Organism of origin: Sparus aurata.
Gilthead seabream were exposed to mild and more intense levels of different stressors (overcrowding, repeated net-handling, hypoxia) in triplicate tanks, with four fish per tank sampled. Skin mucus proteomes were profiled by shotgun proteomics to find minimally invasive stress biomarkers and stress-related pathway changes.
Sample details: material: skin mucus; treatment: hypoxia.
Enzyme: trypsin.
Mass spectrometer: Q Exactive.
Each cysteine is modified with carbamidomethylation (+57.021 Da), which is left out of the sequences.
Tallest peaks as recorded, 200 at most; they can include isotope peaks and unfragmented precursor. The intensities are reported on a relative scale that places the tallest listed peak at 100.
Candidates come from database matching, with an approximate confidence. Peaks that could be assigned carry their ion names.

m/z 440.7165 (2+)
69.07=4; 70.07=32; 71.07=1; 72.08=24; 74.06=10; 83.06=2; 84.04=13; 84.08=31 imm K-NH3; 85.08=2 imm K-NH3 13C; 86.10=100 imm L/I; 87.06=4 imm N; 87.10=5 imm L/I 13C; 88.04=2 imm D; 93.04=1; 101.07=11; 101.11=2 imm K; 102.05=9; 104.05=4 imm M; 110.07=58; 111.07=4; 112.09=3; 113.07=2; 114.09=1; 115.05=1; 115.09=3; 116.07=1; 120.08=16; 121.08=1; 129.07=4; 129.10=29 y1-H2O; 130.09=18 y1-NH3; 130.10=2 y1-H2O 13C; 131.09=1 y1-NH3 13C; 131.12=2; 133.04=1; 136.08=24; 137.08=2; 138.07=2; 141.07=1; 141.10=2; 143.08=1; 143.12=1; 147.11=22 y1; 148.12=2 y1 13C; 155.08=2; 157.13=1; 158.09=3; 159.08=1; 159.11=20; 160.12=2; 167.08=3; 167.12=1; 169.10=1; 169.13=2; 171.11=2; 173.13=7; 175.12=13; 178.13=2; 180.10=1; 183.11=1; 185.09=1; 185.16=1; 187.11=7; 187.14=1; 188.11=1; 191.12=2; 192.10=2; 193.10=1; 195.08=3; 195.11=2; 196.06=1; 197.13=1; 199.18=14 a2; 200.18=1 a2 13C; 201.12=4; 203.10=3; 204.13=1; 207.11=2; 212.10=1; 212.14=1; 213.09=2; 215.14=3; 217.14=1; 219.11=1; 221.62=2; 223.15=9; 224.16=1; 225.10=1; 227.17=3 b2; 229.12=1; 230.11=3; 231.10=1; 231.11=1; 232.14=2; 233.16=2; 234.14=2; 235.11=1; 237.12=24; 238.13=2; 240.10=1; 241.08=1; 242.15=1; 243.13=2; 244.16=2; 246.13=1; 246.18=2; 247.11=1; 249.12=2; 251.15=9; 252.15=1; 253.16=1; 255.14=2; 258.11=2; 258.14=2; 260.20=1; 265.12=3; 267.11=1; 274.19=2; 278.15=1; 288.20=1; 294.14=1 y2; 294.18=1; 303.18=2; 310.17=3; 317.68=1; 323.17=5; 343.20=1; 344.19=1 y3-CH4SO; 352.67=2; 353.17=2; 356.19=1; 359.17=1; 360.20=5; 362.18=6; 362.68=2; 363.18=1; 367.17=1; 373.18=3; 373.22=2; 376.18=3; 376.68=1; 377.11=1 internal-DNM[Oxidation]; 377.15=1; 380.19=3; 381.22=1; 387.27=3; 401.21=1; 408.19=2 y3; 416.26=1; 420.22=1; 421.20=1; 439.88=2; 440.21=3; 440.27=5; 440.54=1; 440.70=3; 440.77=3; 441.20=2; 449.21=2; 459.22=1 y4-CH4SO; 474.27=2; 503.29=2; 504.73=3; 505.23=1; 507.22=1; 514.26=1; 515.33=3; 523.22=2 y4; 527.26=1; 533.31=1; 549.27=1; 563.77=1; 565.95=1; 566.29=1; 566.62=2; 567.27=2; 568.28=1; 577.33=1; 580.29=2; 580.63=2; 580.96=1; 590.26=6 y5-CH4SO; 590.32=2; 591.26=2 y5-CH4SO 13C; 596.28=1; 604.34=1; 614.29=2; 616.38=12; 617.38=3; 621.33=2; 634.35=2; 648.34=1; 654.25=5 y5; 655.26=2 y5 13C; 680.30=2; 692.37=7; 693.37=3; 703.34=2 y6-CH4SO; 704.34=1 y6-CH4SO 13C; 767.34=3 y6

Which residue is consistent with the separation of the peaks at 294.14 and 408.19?
For a gap of 114.05, the match is asparagine (N), with residue mass 114.04.

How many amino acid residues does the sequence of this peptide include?
Its length is 7 residues.

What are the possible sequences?
ILMDNM[Oxidation]K (very high, 98%)

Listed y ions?
y1, y2, y3, y4, y5 and y6.

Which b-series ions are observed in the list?
b2.

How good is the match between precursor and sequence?
Using the theoretical m/z of 440.7170, one obtains an error of -1.1 ppm.

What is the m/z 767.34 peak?
What appears at m/z 767.34 is y6, namely the last 6 residues (LMDNMK), charge 1+.